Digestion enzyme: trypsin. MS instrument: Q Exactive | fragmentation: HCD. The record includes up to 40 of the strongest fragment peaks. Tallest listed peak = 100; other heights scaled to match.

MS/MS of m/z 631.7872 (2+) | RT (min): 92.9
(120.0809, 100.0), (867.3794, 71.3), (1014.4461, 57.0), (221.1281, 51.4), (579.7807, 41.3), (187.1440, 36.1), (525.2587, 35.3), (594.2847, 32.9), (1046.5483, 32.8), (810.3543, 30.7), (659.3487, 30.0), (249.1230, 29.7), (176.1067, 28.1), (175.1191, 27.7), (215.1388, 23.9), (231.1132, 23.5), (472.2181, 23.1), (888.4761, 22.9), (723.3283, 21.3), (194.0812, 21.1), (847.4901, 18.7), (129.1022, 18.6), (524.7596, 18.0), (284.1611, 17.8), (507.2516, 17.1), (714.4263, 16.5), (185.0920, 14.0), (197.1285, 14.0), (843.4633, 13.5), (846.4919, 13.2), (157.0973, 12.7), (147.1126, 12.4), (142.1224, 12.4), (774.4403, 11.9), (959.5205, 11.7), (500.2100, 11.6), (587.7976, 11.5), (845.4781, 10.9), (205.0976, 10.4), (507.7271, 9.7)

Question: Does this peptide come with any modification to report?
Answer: No, nothing to report.

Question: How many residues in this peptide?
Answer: Number of residues: 12.

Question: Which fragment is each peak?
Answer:
175.1191 → y1
507.2516 → y5
594.2847 → y6
723.3283 → y7
810.3543 → y8
867.3794 → y9
1014.4461 → y10
507.7271 → y10++
249.1230 → b2
231.1132 → b2-H2O
221.1281 → a2
205.0976 → int(FG)
120.0809 → imm F

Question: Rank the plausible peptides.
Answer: FTFGSESSTSGR (confident, 99%)